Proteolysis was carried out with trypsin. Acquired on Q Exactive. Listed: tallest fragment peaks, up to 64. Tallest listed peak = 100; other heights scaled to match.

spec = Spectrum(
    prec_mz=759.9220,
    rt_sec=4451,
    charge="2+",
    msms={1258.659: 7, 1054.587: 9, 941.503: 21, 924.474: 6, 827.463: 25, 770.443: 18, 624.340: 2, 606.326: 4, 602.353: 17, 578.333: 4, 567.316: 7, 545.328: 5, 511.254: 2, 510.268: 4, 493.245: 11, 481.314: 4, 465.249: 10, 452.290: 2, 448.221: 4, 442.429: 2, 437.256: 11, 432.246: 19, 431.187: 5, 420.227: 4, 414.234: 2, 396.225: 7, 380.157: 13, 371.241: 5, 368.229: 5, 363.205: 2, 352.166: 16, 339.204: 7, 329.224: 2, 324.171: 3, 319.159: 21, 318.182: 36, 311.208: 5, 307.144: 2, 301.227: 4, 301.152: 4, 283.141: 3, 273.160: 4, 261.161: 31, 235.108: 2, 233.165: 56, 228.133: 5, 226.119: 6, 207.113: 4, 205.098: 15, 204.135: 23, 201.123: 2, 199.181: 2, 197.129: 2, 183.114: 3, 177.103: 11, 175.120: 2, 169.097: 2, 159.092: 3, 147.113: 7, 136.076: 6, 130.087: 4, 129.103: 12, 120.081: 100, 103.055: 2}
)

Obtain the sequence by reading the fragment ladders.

With m/z 759.9220 and charge 2+, the precursor has a neutral mass of 1517.829 Da.

y ions in order from the C-terminus, measured from water plus a proton (19.018):
y1 147.113: +128.095 = K
y2 204.135: +57.022 = G
y3 319.159: +115.024 = D
y4 432.246: +113.087 = L/I
y5 545.328: +113.082 = L/I
y6 602.353: +57.025 = G
y8 770.443: +168.090 = maybe A + P; order not shown
y9 827.463: +57.020 = G
y10 941.503: +114.040 = N
y11 1054.587: +113.084 = L/I
Delta mass, final y ion to intact peptide (MH+): 464.25 = a stretch that the mass alone does not identify

b series, read from the N-terminus, beginning at a proton (1.007):
b2 261.161: +260.154 = maybe F + L/I; order not shown
b3 318.182: +57.021 = G
b4 465.249: +147.067 = F
b5 578.333: +113.084 = L/I

Combined: <gap 260.154>GFLNG<gap 168.090>GLLDGK. These steps give only the mass of each gap. I and L are not distinguished.

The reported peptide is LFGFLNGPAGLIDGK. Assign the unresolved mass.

260.154 = LF (calculated 260.152)
168.090 = PA (calculated 168.090)
The whole peptide comes to 1517.824 Da, against 1517.829 measured.

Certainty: very strong, 99%
Fragment assignments: imm. F at 120.08, a2+ at 233.17, b3+ at 318.18, b2+ at 261.16, y9+ at 827.46, y2+ at 204.14, y3+ at 319.16, y10+ at 941.50, y4+ at 432.25, y8+ at 770.44, y6+ at 602.35, internal FGF at 352.17, internal FG at 205.10, y1-H2O+ at 129.10, a4+ at 437.26, internal FG-CO at 177.10, b4+ at 465.25, y11+ at 1054.59, y1+ at 147.11, internal PAGLID at 567.32, internal PAGL at 339.20, internal GPA at 226.12, y10-NH3+ at 924.47, y5+ at 545.33, internal LN at 228.13, y1-NH3+ at 130.09, b5+ at 578.33, y3-H2O+ at 301.15, internal GPAG at 283.14, internal PA at 169.10, internal PAGLI at 452.29, y9++ at 414.23